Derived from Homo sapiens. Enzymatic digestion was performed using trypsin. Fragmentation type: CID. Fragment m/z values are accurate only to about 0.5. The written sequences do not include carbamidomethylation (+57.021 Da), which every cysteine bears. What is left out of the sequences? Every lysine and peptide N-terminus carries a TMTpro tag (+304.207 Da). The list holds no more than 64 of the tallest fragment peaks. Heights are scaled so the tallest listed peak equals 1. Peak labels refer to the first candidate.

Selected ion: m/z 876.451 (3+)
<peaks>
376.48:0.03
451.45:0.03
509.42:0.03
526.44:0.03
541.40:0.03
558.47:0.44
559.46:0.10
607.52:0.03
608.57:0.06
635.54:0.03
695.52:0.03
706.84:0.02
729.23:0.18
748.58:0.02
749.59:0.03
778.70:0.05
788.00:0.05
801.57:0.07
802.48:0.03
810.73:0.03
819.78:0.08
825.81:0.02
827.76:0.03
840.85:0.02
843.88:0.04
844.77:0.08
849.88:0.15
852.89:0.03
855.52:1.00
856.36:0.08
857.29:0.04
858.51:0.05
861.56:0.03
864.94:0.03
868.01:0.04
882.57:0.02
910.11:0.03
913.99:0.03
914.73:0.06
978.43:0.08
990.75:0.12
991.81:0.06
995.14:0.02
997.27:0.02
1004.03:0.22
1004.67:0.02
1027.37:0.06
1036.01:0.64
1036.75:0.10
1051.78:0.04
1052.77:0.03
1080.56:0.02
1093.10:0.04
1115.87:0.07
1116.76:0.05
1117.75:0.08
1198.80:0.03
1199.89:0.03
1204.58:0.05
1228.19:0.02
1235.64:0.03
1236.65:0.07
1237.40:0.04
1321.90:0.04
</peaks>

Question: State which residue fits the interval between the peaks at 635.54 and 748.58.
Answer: The step is 113.04; leucine or isoleucine (L/I) has residue mass 113.08 and matches it.

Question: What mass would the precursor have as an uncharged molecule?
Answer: Multiplying (m/z − 1.00728) by 3 gives a neutral mass of 2626.331 Da.

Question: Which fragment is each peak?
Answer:
- 376.48: b1
- 558.47: y5
- 559.46: y5+i
- 607.52: a3
- 635.54: b3
- 748.58: b4
- 801.57: y7
- 802.48: y7+i
- 819.78: y14^2
- 990.75: b6
- 991.81: b6+i
- 997.27: y17^2
- 1036.01: b15^2
- 1051.78: y9
- 1052.77: y9+i
- 1117.75: y19-18^2

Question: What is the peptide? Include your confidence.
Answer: {"ACVLQNPQTIM[Oxidation]HIQDPASQR": "99%"}

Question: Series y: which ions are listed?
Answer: y5, y7, y9, y14 and y17.